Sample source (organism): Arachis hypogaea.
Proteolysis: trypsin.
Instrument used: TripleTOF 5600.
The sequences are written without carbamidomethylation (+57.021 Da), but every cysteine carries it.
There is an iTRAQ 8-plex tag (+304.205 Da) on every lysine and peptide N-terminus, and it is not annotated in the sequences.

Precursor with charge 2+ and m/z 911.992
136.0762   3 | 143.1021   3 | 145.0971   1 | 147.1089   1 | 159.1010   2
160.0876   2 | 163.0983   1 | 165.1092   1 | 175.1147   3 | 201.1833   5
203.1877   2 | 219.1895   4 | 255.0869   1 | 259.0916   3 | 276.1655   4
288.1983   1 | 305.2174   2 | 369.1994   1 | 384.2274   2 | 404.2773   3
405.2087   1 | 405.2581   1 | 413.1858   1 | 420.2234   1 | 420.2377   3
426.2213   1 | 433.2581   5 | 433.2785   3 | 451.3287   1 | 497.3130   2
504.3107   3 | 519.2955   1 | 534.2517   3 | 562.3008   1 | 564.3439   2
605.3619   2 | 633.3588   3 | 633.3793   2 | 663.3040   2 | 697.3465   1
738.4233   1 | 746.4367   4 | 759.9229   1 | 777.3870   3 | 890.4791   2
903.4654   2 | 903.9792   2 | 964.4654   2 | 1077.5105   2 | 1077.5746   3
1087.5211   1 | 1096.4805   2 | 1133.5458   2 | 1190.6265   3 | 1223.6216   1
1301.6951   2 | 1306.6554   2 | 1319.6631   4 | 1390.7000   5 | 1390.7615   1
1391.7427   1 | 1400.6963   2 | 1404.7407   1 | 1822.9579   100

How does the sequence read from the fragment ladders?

A neutral mass of 1821.969 Da follows from the precursor at m/z 911.992 with charge 2+.

y series, C-terminal end first, starting from the mass of water plus a proton (19.018):
y2 276.1655: +257.1477 = maybe R + T; order not shown
y3 405.2087: +129.0432 = E
y4 534.2517: +129.0430 = E
y5 663.3040: +129.0523 = E
y? 964.4654: +301.1614 = residues left unassigned
y? 1190.6265: +226.1611 = a gap consistent with L/I + L/I
y? 1319.6631: +129.0366 = E
y? 1390.7000: +71.0369 = A
Delta (MH+ - last y): 432.28 = Q with the terminal +304.21

We read the b series from the N-terminus, starting from a proton (1.007):
b1 433.2785: +432.2712 = Q with the terminal +304.21
b2 504.3107: +71.0322 = A
b3 633.3588: +129.0481 = E
b4 746.4367: +113.0779 = L/I

From b 746.4367, y 964.4654 and the neutral mass: 113.08 = L/I

What the steps support is QAELL<301.1614>EEE<257.1477>; they leave the rest open. Each L may be isoleucine.

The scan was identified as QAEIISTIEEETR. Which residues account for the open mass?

301.1614: STI, 301.164 by calculation
257.1477: TR, 257.149 by calculation
Calculated mass 1821.963 Da; observed 1821.969 Da.

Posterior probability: 0.99
Fragment annotation:
- y2 +TR, 276.1655
- y3 +E, 405.2087
- y4 +E, 534.2517
- y5 +E, 663.3040
- y8 +STI, 964.4654
- y10 +II, 1190.6265
- y11 +E, 1319.6631
- y12 +A, 1390.7000
- b1 +Q, 433.2785
- b2 +A, 504.3107
- b3 +E, 633.3588
- b4 +I, 746.4367
- a3, 605.3619
- precursor-NH3(2+), 903.4654